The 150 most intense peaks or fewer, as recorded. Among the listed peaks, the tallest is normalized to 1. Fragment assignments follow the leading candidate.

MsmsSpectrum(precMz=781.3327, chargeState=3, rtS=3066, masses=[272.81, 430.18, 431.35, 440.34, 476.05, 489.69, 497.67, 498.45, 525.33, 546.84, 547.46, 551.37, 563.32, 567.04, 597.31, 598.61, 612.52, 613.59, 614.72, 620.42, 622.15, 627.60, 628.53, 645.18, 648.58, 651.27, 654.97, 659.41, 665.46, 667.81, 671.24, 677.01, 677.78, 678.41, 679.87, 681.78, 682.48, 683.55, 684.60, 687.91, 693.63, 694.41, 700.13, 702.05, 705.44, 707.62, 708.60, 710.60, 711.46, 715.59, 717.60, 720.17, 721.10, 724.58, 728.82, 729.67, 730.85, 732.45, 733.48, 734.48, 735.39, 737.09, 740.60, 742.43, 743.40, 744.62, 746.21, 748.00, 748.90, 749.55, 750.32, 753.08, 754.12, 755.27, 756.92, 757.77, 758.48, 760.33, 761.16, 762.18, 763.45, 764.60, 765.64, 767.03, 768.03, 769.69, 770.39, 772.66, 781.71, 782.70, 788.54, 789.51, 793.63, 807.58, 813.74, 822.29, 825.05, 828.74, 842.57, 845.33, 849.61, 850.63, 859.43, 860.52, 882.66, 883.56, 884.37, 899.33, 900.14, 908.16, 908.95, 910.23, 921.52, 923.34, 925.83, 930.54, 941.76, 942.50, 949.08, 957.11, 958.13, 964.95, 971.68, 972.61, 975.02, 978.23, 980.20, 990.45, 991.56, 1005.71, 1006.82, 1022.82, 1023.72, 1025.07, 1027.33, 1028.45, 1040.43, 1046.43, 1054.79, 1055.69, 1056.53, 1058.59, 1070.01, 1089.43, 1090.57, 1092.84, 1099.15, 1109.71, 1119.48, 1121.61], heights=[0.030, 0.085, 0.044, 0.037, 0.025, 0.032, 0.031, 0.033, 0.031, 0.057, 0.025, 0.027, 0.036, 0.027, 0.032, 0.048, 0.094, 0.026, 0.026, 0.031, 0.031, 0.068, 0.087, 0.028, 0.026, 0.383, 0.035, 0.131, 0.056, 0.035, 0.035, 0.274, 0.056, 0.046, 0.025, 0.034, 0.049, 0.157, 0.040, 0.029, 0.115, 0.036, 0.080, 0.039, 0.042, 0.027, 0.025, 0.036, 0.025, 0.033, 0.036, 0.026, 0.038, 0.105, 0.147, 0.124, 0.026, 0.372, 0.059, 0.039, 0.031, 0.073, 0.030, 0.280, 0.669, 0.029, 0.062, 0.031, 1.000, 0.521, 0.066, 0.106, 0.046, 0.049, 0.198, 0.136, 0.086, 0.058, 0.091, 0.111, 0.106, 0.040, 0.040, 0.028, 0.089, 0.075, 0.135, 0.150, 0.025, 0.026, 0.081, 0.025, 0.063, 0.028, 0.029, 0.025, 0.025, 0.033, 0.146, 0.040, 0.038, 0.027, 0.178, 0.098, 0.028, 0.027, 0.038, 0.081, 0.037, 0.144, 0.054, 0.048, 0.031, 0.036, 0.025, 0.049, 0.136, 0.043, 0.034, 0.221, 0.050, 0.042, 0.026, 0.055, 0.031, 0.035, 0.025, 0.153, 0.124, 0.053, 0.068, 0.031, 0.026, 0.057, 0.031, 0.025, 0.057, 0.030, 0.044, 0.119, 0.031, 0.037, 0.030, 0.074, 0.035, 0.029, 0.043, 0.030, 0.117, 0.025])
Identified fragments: 430.18 [y4]; 659.41 [y6 +ND]; 859.43 [y8 +AE]; 990.45 [y9 +M]; 1119.48 [y10 +E]; 732.45 [y13^2+ +VNM]; 612.52 [b10^2+]; 677.01 [b11^2+ +E]; 742.43 [b12^2+ +M]; 842.57 [b14^2+ +AE]; 899.33 [b15^2+ +N]; 957.11 [b16^2+ +D]; 770.39 [y7-18]; 693.63 [b12-98^2+]; 728.82 [b13-98^2+]; 908.16 [b16-98^2+]; 788.54 [y7 or y14-17^2+]; 748.90 [p-98^3+]; 860.52 [y8 13C]
First choice: KAVS[+79.9663]M[+15.9949]HEVNMEMAENDPVSK (70%); else KAVS[+79.9663]MHEVNM[+15.9949]EMAENDPVSK (25%)
Precursor neutral mass: 2340.976 Da

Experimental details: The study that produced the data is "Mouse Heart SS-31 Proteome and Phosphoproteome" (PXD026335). The sample derives from Mus musculus. Sample conditions: material: heart; extract: phosphopeptide enrichment (Fe-IMAC); method: LTQ Orbitrap Velos, CID ion trap MS/MS. Digestion: trypsin. Fragmentation method: CID. Fragment m/z values are accurate only to about 0.5.